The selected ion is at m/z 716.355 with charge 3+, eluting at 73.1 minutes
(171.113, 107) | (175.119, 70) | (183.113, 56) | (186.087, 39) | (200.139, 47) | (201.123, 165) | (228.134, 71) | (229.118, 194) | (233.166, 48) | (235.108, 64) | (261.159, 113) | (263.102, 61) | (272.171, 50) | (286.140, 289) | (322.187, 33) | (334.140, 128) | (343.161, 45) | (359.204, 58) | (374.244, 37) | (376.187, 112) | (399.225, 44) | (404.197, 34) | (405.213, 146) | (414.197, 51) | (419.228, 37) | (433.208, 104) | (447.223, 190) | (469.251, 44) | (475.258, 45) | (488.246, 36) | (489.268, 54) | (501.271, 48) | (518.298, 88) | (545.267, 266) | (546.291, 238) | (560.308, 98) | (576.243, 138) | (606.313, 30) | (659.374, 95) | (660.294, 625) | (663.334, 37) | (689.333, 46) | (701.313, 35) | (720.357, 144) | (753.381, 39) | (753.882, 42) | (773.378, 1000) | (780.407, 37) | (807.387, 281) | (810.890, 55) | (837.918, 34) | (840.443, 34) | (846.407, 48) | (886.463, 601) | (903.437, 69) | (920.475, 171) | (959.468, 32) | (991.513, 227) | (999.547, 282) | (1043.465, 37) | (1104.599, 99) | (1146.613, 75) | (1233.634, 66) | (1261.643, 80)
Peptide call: IDINADGSQELALSGGHFFR
Estimated probability: 99%
Calculated monoisotopic mass: 2146.0443 Da; Bond coverage: 16 of 19; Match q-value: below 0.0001; Protein match: MSP domain-containing protein (Pden_0028, A1AY01); Location: 109-128; Organism: Paracoccus denitrificans; Neutral mass: 2146.043 Da; Residues whose order the peaks leave open: I1-D2, G7-Q9
Assigned peaks: y1 (175.119); y2 (322.187); y3 (469.251); y4 (606.313); y5 (663.334); y6 (720.357); y7 (807.387); y7 2+ (404.197); y8 (920.475); y9 (991.513); y10 (1104.599); y11 (1233.634); y14 2+ (753.381); y15 2+ (810.890); y16 2+ (846.407); y17 2+ (903.437); b2 (229.118); b10 (1043.465); a2 (201.123); int. DIN (343.161); int. DINA (414.197); y14 2+ isotope (753.882)

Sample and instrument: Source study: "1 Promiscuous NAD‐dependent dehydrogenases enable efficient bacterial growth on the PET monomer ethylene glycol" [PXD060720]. The sample comes from Paracoccus denitrificans SD1. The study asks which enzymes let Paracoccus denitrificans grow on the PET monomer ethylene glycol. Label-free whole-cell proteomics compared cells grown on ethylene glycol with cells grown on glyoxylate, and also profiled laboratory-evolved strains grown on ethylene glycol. Sample details: material: cells. Peptides were produced with trypsin as the protease. How were the spectra acquired? On Orbitrap Exploris 480, using HCD.